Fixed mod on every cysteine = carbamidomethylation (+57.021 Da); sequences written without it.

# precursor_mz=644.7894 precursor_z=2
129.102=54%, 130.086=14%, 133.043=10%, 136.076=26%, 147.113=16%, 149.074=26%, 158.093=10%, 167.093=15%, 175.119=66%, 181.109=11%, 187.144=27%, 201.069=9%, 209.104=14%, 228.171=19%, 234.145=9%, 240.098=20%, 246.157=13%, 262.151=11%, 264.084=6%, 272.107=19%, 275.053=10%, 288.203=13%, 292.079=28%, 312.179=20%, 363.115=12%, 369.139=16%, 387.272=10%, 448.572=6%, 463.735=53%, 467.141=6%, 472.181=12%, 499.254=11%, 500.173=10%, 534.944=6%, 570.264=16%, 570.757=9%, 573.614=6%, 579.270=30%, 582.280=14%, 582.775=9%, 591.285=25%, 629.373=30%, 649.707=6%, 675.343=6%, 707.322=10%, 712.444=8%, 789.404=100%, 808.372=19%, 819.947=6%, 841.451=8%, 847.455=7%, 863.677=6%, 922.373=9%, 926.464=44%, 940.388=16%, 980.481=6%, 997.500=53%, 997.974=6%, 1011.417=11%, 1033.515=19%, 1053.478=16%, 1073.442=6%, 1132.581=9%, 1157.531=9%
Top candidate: MCAHCNQVIR
Confidence: near certain, 99%
Modifications: only the fixed ones
Mass error: +0.6 ppm
Bond coverage: 8 of 9
From protein: PDZ and LIM domain protein 5 (PDLIM5, Q96HC4)
Observed mass: 1287.564 Da
Peaks accounted for:
789.404 y6
175.119 y1
997.500 y8
463.735 y7++
926.464 y7
629.373 y5
579.270 y9++
292.079 b2
209.104 int. AH
288.203 y2
363.115 b3
472.181 a4
181.109 int. AH-CO
499.254 y8++
500.173 b4
387.272 y3
133.043 imm. C(cam)
158.093 y1-NH3
570.757 y9-NH3++
1157.531 y9
264.084 a2
980.481 y8-NH3

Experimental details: Source organism: Homo sapiens. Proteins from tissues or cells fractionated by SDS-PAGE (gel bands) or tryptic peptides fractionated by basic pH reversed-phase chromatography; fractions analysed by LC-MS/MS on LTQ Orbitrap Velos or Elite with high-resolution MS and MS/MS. Sample details: clinical group: histologically normal; time: adult; material: heart; extract: basic reversed-phase peptide fractionation; method: basic reversed-phase fractionation, LTQ Orbitrap Elite; fraction: 19. Fragmentation was done with HCD.